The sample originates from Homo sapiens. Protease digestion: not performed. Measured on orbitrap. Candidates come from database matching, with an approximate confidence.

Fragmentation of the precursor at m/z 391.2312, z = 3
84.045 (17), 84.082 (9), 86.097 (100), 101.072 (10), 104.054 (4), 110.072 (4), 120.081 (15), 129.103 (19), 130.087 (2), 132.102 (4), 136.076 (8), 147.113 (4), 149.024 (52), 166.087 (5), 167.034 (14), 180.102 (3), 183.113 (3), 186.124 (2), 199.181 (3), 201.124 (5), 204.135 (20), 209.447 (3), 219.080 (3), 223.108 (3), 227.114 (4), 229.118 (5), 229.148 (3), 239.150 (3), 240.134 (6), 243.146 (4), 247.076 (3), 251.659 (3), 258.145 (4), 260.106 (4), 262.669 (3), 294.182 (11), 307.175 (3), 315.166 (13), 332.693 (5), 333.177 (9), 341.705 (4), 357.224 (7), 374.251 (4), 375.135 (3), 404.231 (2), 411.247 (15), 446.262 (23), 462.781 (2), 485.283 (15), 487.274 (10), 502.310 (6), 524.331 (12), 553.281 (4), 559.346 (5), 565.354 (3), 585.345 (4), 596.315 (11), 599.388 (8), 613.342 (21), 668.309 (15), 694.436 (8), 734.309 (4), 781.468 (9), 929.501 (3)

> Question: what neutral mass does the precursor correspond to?
1170.672 Da; that is (m/z − 1.00728) times 3.

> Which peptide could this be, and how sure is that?
SRIQQIIEGK
Posterior probability: 99%

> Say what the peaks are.
84.045 imm E-18
84.082 imm K-17
86.097 imm L/I
101.072 imm Q
129.103 y(1)-18
130.087 y(1)-17
147.113 y(1)
186.124 y(2)-18
204.135 y(2)
227.114 b(2)-17
243.146 b(4)^2+
307.175 b(5)^2+
315.166 y(3)-18
333.177 y(3)
357.224 b(3)
446.262 y(4)
485.283 b(4)
559.346 y(5)
585.345 a(5)
596.315 b(5)-17
613.342 b(5)

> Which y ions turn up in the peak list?
y1, y2, y3, y4 and y5.

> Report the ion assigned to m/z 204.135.
m/z 204.135 is y(2): the last 2 residues (GK), charge 1+.

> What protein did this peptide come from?
Dynamin-like GTPase OPA1, mitochondrial (OPA1, O60313), residues 480 to 489.

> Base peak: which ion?
The peak at m/z 86.097 comes from imm L/I, that is, the immonium ion of leucine or isoleucine.